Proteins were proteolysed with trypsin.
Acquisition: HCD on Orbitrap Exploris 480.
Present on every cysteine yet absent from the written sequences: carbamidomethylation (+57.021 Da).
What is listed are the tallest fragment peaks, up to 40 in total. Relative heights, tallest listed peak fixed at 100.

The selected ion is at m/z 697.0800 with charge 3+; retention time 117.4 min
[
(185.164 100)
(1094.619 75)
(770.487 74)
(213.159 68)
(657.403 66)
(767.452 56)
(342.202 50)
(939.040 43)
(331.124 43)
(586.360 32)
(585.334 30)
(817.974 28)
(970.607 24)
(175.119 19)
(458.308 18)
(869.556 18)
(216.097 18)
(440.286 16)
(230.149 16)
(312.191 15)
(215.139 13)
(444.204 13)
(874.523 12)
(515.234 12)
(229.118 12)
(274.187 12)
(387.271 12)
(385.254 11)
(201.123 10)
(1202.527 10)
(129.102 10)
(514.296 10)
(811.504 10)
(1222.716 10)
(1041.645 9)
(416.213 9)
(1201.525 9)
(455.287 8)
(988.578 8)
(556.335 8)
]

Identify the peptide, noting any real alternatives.
IVEITPLTKPADIIAEIPR
Conf.: 0.99
Also possible: none close

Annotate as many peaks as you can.
y1 = 175.119; y3 = 385.254; y4 = 514.296; y5 = 585.334; y7 = 811.504; y10 = 1094.619; y11 = 1222.716; y14^2 = 767.452; y15^2 = 817.974; y16^2 = 874.523; y17^2 = 939.040; y18^2 = 988.578; b2 = 213.159; b3 = 342.202; b4 = 455.287; b5 = 556.335; a2 = 185.164; int VE-CO = 201.123; int IT = 215.139; int VE = 229.118; int TK = 230.149; int ITP = 312.191; int PLTK = 440.286
Probably mixed in: TNDIAGDGTTTATVLAQAIVR (3+, m/z 696.70): b2 = 216.097; y2 = 274.187; b3 = 331.124; y3 = 387.271; y4 = 458.308; y6 = 657.403; y7 = 770.487; y8 = 869.556; y9 = 970.607; y10 = 1041.645